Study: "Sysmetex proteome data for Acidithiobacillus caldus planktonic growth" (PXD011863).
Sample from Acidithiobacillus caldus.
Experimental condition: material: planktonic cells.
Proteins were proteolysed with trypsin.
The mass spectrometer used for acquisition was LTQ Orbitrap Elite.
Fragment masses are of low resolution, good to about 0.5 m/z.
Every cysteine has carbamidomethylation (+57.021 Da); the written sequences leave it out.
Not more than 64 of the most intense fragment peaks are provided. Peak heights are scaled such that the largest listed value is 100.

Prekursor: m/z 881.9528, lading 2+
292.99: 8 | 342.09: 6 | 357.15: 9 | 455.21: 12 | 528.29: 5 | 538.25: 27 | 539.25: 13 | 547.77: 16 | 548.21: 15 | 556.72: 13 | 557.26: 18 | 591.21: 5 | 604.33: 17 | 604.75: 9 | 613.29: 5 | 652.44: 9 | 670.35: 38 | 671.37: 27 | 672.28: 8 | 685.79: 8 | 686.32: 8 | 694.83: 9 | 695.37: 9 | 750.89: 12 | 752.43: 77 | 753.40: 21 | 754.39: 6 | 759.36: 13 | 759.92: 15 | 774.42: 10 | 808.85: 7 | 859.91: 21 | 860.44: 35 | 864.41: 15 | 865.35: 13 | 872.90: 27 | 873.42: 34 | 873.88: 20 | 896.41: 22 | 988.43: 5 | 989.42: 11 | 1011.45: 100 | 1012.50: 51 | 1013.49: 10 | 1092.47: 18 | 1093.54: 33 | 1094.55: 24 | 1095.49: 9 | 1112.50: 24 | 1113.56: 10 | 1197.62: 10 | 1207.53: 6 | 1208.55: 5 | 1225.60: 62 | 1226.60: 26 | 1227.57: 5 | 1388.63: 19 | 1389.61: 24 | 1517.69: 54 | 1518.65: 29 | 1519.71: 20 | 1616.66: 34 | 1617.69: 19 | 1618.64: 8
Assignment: RQAVTNPEN(deam)TIYEVK 0.99
Elemental formula: C76H123N21O27
Theoretical neutral mass: 1761.8897 Da
Mass error: +0.7 ppm
Explained intensity: 67%
Bonds covered: 9 of 14
Species: Acidithiobacillus caldus
Precursor neutral mass: 1761.891 Da
Fragment annotation: y3-H2O at 357.15, b4 at 455.21, a5 at 528.29, y4 or b5-H2O at 538.25, y9(2+) or b10-H2O(2+) at 547.77, b10(2+) at 556.72, y10(2+) or b11-H2O(2+) at 604.33, b11(2+) at 613.29, b6-H2O at 652.44, b6 at 670.35, b12(2+) at 694.83, y6 at 752.43, y6 M+1 at 753.40, b13(2+) at 759.36, b14(2+) at 808.85, parent-H2O(2+) at 872.90, b8 at 896.41, b9 at 1011.45, b9 M+1 at 1012.50, y9 at 1093.54, y9 M+1 at 1094.55, b10 at 1112.50, b10 M+1 at 1113.56, a11 at 1197.62, b11 at 1225.60, b11 M+1 at 1226.60, b12 at 1388.63, y12-H2O at 1389.61, b13 at 1517.69, b13 M+1 at 1518.65, b14 at 1616.66, b14 M+1 at 1617.69